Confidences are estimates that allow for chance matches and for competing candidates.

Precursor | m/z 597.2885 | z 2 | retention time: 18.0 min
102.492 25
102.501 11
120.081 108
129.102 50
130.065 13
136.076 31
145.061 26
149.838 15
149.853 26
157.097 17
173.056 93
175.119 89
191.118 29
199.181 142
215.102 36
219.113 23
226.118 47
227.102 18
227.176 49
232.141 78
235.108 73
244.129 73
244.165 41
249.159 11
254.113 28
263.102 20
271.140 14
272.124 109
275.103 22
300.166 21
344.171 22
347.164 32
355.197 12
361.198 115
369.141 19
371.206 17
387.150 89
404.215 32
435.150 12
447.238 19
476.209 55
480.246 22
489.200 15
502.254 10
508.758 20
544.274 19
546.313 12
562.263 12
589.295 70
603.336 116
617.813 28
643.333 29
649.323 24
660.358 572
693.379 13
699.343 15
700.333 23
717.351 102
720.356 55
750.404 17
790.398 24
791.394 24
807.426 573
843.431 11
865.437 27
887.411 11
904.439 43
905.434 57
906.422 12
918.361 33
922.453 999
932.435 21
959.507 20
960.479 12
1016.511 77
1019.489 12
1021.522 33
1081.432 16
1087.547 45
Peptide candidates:
1. DGVDFGK[GG]WR [99%]
Modifications: a diglycine remnant of ubiquitin on K7; Calculated monoisotopic mass: 1192.5625 Da; Precursor error: -0.1 ppm; Matched intensity: 71%; Backbone bonds with an ion: 7 of 8; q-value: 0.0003; Protein: Fructose-bisphosphate aldolase B (Aldob, Q91Y97); Precursor neutral mass: 1192.562 Da; Residues the ladder does not order: D1-G2
Interpreted peaks: 175.119 y_1+, 361.198 y_2+, 603.336 y_3+, 660.358 y_4+, 807.426 y_5+, 404.215 y_5++, 922.453 y_6+, 1021.522 y_7+, 173.056 b_2+, 272.124 b_3+, 387.150 b_4+, 344.171 y_2-NH3+, 643.333 y_4-NH3+, 790.398 y_5-NH3+, 904.439 y_6-H2O+, 905.434 y_6-NH3+, 502.254 y_7-H2O++, 254.113 b_3-H2O+, 369.141 b_4-H2O+, 145.061 a_2+, 244.129 a_3+, 129.102 GV-CO internal, 157.097 GV internal, 215.102 VD internal, 235.108 DF-CO internal, 263.102 DF internal, 300.166 GK[GG] internal, 447.238 FGK[GG] internal, 562.263 DFGK[GG] internal, 120.081 immonium F, 791.394 y_5-NH3+ 13C

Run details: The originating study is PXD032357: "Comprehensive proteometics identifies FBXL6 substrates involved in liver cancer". Material from Mus musculus was analysed. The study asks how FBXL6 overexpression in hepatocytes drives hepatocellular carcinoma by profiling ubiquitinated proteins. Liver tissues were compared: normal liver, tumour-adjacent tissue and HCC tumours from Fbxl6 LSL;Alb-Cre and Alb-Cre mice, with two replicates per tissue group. The digesting enzyme was trypsin. MS/MS on Orbitrap Fusion, fragmentation by HCD.